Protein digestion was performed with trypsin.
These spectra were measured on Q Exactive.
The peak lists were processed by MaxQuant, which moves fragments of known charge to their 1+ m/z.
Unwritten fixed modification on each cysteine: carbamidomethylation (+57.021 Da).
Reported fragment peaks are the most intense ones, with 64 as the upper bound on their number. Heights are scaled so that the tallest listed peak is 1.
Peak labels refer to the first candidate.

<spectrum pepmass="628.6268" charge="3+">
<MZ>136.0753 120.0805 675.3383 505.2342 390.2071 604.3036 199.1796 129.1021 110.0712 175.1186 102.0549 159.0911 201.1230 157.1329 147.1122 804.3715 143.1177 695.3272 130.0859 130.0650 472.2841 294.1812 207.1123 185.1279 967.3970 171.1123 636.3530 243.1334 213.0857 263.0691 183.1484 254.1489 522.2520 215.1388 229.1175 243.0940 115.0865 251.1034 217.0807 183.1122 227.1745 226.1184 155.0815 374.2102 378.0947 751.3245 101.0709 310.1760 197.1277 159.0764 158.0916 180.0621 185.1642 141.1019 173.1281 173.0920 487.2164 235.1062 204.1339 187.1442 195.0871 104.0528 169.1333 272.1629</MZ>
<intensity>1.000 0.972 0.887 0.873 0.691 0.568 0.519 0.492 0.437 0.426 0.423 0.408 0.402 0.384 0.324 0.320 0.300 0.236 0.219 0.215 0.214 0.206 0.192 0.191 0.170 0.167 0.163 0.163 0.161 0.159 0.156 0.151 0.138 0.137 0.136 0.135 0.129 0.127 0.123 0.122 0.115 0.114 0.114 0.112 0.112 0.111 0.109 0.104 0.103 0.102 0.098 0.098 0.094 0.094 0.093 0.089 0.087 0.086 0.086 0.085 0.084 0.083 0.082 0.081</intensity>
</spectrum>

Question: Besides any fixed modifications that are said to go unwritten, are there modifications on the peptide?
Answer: Yes, list oxidation on M3.

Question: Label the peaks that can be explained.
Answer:
mz,ion
175.1186,y1 +R
390.2071,y3 +TN
505.2342,y4 +D
604.3036,y5 +V
675.3383,y6 +A
804.3715,y7 +E
227.1745,b2 +LI
374.2102,b3 +M[Oxidation]
751.3245,b6 +DDF
967.3970,b8 +TD
158.0916,y1-NH3
487.2164,y4-H2O
199.1796,a2
378.0947,int. M[Oxidation]DD
102.0549,immonium E
104.0528,immonium M
120.0805,immonium F

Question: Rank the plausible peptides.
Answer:
1. LIM[Oxidation]DDFTDLEAVDTNR (confidence 99%)

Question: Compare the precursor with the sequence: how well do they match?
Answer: By calculation the m/z is 628.6279, which means an error of -1.7 ppm.

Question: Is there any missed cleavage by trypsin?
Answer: No, none.

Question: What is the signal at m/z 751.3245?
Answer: m/z 751.3245 is labelled b6, which refers to the first 6 residues (LIMDDF), charge 1+.

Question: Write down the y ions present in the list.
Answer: y1, y3, y4, y5, y6 and y7.